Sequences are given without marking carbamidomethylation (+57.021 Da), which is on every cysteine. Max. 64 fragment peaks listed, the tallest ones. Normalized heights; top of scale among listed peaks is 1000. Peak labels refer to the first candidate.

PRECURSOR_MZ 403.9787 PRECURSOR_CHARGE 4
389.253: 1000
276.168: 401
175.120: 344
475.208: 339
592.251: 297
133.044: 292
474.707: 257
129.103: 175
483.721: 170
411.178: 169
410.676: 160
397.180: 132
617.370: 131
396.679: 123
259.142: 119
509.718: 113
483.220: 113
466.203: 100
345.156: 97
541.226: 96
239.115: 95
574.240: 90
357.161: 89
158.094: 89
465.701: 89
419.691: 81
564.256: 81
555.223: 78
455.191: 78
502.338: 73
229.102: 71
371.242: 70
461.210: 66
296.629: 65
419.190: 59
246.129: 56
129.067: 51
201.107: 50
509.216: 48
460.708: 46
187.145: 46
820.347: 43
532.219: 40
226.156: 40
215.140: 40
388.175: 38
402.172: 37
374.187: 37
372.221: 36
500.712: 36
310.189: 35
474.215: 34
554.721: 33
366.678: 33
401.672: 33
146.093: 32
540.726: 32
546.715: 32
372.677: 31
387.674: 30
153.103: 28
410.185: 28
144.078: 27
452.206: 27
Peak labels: 617.37 y5, 129.10 y1-18
Best hit: KLPSESEPKPPLYK (uncertain, 60%)
Neutral mass: 1611.886 Da

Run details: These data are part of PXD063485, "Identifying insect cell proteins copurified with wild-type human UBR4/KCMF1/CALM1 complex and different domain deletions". Taxon: Trichoplusia ni. Proteins were subjected to digestion with trypsin. Instrument used: Orbitrap Exploris 480. Fragmentation used: HCD.